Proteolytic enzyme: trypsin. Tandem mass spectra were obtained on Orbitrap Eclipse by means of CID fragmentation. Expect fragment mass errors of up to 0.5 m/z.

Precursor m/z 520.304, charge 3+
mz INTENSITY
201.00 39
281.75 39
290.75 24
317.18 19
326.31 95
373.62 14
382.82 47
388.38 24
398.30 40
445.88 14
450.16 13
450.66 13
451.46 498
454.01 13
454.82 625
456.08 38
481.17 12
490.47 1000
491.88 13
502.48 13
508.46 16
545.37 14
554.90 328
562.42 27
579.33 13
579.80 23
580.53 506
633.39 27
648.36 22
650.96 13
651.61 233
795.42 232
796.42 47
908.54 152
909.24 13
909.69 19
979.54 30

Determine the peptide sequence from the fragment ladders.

The precursor, m/z 520.304 with charge state 3+, has neutral mass 1557.890 Da.

The y ladder begins at 19.018 (water plus a proton) and is read from the C-terminus:
y1 451.46: +432.44 = K(+304.21)
y2 580.53: +129.07 = E
y3 651.61: +71.08 = A
Last y ion to whole peptide (MH+): 907.29 = a stretch of undetermined residues

From the N-terminus, the b series, with one proton (1.007) as its origin:
b? 648.36: +647.35 = a stretch of undetermined residues
b? 795.42: +147.06 = F
b? 908.54: +113.12 = L/I
b? 979.54: +71.00 = A
Delta (MH+ - H2O - last b): 561.35 = tentatively E + K(+304.21), order unknown

These singly charged ions give only part of the sequence: [647.35 Da]FLAEK[TMTpro]. I and L are not distinguished.

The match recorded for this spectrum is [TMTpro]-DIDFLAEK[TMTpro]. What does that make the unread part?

647.35 Da is [TMTpro]-DID, whose residues add up to 647.345.
Its calculated mass is 1557.890 Da, and the precursor gives 1557.890.

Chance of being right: 99%
Assignments:
290.75 y2++
326.31 y3++
382.82 y4++
398.30 b4++
451.46 y1+
454.82 b5++
490.47 b6++
554.90 b7++
562.42 y2-H2O+
580.53 y2+
633.39 y3-H2O+
648.36 b3+
651.61 y3+
795.42 b4+
796.42 b4+ iso1
908.54 b5+
979.54 b6+